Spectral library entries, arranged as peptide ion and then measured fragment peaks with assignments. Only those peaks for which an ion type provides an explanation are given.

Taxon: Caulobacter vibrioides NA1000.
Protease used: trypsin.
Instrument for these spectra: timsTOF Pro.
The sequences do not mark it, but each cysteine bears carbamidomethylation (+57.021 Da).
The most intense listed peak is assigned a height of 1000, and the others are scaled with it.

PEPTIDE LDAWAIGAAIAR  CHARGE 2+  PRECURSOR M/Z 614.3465
'229.121': 362 "b2"
'300.157': 128 "b3"
'329.159': 35 "int(AWA)"
'373.148': 65 "int(DAW)"
'430.279': 263 "y4"
'456.266': 52 "y9-NH3++"
'486.242': 77 "b4"
'501.314': 32 "y5"
'557.271': 170 "b5"
'558.336': 778 "y6"
'671.420': 1000 "y7"
'742.453': 732 "y8"
'911.522': 36 "y9-NH3"
'928.537': 210 "y9"
ID confidence: 0.99

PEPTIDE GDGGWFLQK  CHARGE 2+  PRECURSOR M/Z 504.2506
'242.148': 179 "int(LQ)"
'258.142': 273 "y2-NH3"
'275.172': 94 "y2"
'388.258': 236 "y3"
'448.198': 72 "int(GGWF)"
'535.323': 1000 "y4"
'602.233': 62 "b6-H2O"
'620.240': 56 "b6"
'721.398': 551 "y5"
'778.430': 297 "y6"
'835.447': 591 "y7"
ID confidence: 0.99

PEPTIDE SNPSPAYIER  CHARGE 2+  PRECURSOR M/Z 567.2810
'353.182': 19 "int(PSPA)"
'374.705': 172 "y6++"
'386.168': 20 "b4"
'417.242': 71 "y3"
'574.286': 20 "int(PAYIE)"
'580.307': 101 "y4"
'748.396': 622 "y6"
'835.427': 224 "y7"
'914.464': 29 "y8-H2O"
'932.483': 1000 "y8"
ID confidence: 0.99

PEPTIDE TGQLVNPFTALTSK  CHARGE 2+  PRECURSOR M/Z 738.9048
'242.151': 48 "int(QL)"
'287.134': 268 "b3"
'400.218': 344 "b4"
'448.275': 189 "y4"
'471.288': 108 "a5"
'499.287': 507 "b5"
'519.312': 154 "y5"
'595.312': 65 "b6-H2O"
'596.306': 88 "b6-NH3"
'613.329': 189 "b6"
'620.359': 191 "y6"
'659.867': 85 "y12++"
'767.427': 46 "y7"
'847.461': 73 "y8-NH3"
'864.482': 802 "y8"
'978.525': 1000 "y9"
'1077.594': 707 "y10"
'1190.682': 263 "y11"
ID confidence: 0.99